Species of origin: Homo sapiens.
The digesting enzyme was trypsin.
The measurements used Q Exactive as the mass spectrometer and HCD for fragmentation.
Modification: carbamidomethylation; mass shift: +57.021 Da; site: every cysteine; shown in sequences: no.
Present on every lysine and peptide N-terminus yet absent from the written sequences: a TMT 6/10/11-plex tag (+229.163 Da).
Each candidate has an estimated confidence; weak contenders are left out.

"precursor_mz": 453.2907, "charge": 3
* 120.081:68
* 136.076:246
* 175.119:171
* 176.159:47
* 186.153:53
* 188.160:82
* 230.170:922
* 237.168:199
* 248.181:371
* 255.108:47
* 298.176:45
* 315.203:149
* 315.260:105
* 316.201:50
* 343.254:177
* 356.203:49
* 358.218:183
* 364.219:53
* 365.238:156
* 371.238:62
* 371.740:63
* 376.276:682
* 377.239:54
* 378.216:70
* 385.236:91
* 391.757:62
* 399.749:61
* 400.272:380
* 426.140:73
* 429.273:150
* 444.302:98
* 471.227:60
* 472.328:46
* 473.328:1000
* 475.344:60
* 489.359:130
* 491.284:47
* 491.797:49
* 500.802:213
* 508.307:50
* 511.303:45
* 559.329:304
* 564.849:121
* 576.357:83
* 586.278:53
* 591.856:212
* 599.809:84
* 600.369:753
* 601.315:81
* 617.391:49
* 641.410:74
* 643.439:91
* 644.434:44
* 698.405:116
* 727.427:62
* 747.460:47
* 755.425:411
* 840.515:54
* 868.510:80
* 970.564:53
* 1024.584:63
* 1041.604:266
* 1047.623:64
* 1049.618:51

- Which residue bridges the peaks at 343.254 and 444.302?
  Observed difference: 101.048. Matching residue: threonine (T). Residue mass: 101.048.

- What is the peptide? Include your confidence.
  #1 LTDRGLPK 99%

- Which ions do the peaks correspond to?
  230.17: whole tag, 237.17: y2(2+), 315.26: a1, 343.25: b1, 358.22: b4(2+), 376.28: y1, 378.22: b5-17(2+), 391.76: y5-17(2+), 400.27: y5(2+), 444.30: b2, 473.33: y2, 491.80: b7(2+), 508.31: y7(2+), 559.33: b3, 643.44: y4, 698.41: b4-17, 755.43: b5-17, 868.51: b6-17

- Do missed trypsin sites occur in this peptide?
  missed=1; after R4.

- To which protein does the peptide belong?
  Prolargin (PRELP, P51888), residues 278 to 285.